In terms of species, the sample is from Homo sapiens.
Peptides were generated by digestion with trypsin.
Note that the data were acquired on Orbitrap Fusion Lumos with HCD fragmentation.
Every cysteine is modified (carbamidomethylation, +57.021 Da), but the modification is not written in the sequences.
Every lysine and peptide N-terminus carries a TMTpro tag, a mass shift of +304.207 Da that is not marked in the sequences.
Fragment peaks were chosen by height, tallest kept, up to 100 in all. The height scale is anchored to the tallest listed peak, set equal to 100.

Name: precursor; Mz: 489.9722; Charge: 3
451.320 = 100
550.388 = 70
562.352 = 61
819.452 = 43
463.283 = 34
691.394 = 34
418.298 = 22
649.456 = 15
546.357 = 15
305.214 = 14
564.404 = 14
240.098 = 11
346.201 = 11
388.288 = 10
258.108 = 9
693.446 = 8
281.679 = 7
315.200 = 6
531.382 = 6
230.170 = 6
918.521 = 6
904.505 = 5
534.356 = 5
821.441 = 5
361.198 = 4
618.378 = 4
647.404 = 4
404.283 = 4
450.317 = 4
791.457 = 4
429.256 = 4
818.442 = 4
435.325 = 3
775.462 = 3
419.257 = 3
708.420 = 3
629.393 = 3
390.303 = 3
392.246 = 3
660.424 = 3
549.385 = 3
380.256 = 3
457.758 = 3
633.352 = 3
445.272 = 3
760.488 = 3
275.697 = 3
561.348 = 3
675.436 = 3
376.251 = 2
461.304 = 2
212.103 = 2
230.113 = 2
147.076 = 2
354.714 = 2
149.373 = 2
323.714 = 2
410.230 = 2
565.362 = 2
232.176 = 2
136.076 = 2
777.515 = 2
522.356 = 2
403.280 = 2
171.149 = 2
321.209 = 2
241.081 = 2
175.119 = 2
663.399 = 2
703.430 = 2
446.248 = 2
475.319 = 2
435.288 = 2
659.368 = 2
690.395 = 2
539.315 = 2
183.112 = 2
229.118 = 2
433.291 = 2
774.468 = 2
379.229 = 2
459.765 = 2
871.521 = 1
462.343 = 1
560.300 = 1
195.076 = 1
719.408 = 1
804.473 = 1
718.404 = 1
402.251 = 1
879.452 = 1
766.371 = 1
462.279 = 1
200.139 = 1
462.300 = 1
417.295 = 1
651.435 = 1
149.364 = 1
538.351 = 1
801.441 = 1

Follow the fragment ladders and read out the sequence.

The precursor ion at m/z 489.9722 carries charge 3+, so its neutral mass is 1466.895 Da.

y ions: C-terminus first, starting mass water plus a proton (19.018):
y1 451.320: +432.302 = K(+304.21)
y2 550.388: +99.068 = V
y3 649.456: +99.068 = V
y4 777.515: +128.059 = Q
From the last y ion to the whole peptide (MH+): 690.39 = a gap that this step does not resolve

The b ladder begins at 1.007 (a proton) and is read from the N-terminus:
b1 392.246: +391.239 = S with the terminal +304.21
b2 463.283: +71.037 = A
b3 562.352: +99.069 = V
b4 691.394: +129.042 = E
b5 819.452: +128.058 = Q
b6 918.521: +99.069 = V
From the last b ion to the whole peptide (MH+ - H2O): 531.37 = maybe K(+304.21) + V; order not shown

We match the spectrum to SAVEQVVK, calculated mass 1466.895 Da.

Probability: 99%
Fragment matches: y1 +K at 451.32, y2 +V at 550.39, y2 2+ at 275.70, y3 +V at 649.46, y4 +Q at 777.52, b1 +S at 392.25, b2 +A at 463.28, b3 +V at 562.35, b4 +E at 691.39, b5 +Q at 819.45, b6 +V at 918.52, y4-NH3 at 760.49, b2-H2O at 445.27, b5-H2O at 801.44, a2 at 435.29, a3 at 534.36, a4 at 663.40, a5 at 791.46, internal-VE at 229.12, internal-EQ-CO at 230.11, internal-EQ-H2O at 240.10, internal-EQ at 258.11, whole tag at 305.21